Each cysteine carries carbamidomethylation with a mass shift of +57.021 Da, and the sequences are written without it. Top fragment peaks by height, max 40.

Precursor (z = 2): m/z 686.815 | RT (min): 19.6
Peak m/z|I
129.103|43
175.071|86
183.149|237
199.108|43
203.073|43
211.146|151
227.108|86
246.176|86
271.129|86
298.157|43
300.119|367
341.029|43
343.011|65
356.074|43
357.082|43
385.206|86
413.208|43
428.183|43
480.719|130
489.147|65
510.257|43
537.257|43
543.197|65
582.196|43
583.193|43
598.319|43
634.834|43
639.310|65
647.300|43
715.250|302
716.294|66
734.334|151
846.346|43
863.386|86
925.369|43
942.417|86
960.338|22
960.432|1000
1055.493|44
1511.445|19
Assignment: SDPLPESNDGDVK
Probability: 0.99
Calculated mass: 1371.6154 Da
Intensity explained: 67%
Order taken from the database: S1-P3, N8-D11, V12-K13
What each peak is:
- y2+, 246.176
- y6+, 647.300
- y7+, 734.334
- y8+, 863.386
- y9+, 960.432
- y9++, 480.719
- y10++, 537.257
- b3+, 300.119
- b4+, 413.208
- b5+, 510.257
- b6+, 639.310
- y1-H2O+, 129.103
- y8-NH3+, 846.346
- y9-H2O+, 942.417
- y10-H2O+, 1055.493
- a2+, 175.071
- PL-CO internal, 183.149
- PL internal, 211.146

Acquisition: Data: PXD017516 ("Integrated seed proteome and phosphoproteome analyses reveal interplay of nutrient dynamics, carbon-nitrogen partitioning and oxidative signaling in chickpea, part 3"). Species: Cicer arietinum. The digestion used trypsin. Source instrument: TripleTOF 6600.